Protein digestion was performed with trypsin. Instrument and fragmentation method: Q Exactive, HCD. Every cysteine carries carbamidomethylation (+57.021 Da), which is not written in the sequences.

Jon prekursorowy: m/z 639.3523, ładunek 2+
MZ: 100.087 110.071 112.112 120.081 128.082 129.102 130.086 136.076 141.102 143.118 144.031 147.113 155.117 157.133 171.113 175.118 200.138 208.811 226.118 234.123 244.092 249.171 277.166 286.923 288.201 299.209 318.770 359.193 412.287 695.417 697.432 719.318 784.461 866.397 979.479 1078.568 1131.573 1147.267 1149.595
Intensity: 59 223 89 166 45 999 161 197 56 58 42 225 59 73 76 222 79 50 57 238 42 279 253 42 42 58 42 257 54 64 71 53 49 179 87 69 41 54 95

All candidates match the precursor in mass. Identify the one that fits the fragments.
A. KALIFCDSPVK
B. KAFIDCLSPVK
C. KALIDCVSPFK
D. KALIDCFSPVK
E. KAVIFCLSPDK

Candidate E. The b and y ion matches total 5 for A, 5 for B, 5 for C, 5 for D and 10 for E.

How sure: 99%
Peak labels:
147.113 y1
359.193 y3
866.397 y7
979.479 y8
1078.568 y9
1149.595 y10
200.138 b2
299.209 b3
412.287 b4
1131.573 b10
129.102 y1-H2O
130.086 y1-NH3
120.081 Imm-F